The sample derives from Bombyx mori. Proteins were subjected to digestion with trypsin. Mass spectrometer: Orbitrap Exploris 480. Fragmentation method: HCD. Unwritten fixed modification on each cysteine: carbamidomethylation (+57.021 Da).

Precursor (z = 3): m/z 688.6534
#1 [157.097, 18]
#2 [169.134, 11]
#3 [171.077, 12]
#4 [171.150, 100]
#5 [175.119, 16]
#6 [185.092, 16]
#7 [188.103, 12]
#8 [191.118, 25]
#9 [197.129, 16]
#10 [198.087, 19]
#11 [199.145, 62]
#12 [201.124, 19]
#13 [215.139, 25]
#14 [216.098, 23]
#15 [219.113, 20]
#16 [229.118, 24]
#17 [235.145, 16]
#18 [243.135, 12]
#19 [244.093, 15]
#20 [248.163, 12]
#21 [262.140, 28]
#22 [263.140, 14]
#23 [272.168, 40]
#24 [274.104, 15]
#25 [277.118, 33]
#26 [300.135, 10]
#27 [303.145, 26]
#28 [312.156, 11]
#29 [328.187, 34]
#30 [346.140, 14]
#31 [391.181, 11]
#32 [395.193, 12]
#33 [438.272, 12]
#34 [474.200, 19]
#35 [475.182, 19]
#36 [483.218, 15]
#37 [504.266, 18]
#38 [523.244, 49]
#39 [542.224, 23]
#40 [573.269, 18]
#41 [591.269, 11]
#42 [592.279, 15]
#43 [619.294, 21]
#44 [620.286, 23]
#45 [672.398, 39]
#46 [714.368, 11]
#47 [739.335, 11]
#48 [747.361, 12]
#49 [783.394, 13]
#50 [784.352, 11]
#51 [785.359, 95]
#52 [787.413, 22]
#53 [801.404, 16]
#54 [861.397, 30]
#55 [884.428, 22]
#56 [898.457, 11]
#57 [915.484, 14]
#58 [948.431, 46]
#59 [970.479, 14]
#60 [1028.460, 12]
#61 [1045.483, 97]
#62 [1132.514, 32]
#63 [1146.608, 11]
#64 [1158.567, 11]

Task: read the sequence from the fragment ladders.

The precursor's neutral mass is 2062.938 Da, given m/z 688.6534 and charge 3+.

The y-ion series, read from the C-terminus, with a start of 19.018 (water plus a proton):
y2 262.140: +243.122 = a gap that could be D + K, or R + S
y3 391.181: +129.041 = E
y4 504.266: +113.085 = L/I
y5 619.294: +115.028 = D
y6 747.361: +128.067 = Q
y7 861.397: +114.036 = N
y8 948.431: +87.034 = S
y9 1045.483: +97.052 = P
y10 1132.514: +87.031 = S
Remaining mass between the last y ion and MH+: 931.43 = a gap (residues unknown)

We read the b series from the N-terminus, starting from a proton (1.007):
b2 199.145: +198.138 = a mass that would fit V + V
b3 328.187: +129.042 = E
b 714.368: +386.181 = a gap (residues unknown)
b 801.404: +87.036 = S

From b 801.404, y 1132.514 and the neutral mass: 131.03 = M

These steps get as far as [gap 198.138]E[gap 386.181]SMSPSNQDLE[gap 243.122], leaving the gaps open. L stands for leucine or isoleucine, which have the same mass.

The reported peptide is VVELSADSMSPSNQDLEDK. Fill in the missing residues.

VV accounts for the 198.138 gap (calc. 198.137).
LSAD accounts for the 386.181 gap (calc. 386.180).
DK accounts for the 243.122 gap (calc. 243.122).
Whole peptide: calculated 2062.936 Da, measured 2062.938.

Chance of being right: 0.99
Explained peaks:
a2+: 171.150
y9+: 1045.483
b2+: 199.145
y9++: 523.244
y8+: 948.431
b3+: 328.187
y10+: 1132.514
y7+: 861.397
y2+: 262.140
int(PSNQD): 542.224
y5+: 619.294
y4+: 504.266
b8+: 801.404
int(SAD): 274.104
b8-H2O+: 783.394
y6+: 747.361
y9-NH3+: 1028.460
b7+: 714.368
y3+: 391.181